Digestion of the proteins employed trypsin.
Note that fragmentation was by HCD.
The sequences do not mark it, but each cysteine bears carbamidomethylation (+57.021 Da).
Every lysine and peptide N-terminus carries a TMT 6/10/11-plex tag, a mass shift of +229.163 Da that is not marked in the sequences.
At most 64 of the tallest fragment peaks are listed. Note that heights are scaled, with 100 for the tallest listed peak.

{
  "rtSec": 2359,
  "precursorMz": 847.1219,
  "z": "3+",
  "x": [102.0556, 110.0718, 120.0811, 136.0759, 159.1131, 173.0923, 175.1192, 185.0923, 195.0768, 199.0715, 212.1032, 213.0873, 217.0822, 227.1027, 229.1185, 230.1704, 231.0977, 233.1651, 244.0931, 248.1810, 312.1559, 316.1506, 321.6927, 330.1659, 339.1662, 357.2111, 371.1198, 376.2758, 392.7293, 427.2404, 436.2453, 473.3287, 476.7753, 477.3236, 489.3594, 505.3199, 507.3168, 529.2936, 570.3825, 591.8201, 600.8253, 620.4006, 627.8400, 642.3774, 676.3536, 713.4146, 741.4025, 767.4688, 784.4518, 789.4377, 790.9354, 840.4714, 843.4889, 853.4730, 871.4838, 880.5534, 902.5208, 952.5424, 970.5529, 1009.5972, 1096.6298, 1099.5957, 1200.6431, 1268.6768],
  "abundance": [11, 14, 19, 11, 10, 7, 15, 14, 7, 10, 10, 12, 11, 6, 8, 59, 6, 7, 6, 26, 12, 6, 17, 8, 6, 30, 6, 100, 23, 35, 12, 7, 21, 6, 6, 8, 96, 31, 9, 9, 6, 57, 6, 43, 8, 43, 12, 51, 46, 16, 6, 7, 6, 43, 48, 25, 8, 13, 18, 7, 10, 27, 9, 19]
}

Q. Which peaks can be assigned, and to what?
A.
376.2758 → y1 +K
507.3168 → y2 +M
620.4006 → y3 +L
767.4688 → y4 +F
880.5534 → y5 +L
1009.5972 → y6 +E
1096.6298 → y7 +S
1268.6768 → y9 +GD
529.2936 → b3 +NGQ
642.3774 → b4 +L
713.4146 → b5 +A
784.4518 → b6 +A
871.4838 → b7 +S
970.5529 → b8 +V
1099.5957 → b9 +E
1200.6431 → b10 +T
853.4730 → b7-H2O
952.5424 → b8-H2O
843.4889 → a7
173.0923 → int. TA
199.0715 → int. SE-H2O
213.0873 → int. ET-H2O
217.0822 → int. SE
229.1185 → int. VE
231.0977 → int. ET
244.0931 → int. AGD
312.1559 → int. VET-H2O
316.1506 → int. SVE
330.1659 → int. VET
102.0556 → immonium E
120.0811 → immonium F
230.1704 → tag ion

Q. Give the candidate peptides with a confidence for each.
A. NGQLAASVETAGDSELFLMK, probability 99%

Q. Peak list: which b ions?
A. b3, b4, b5, b6, b7, b8, b9 and b10.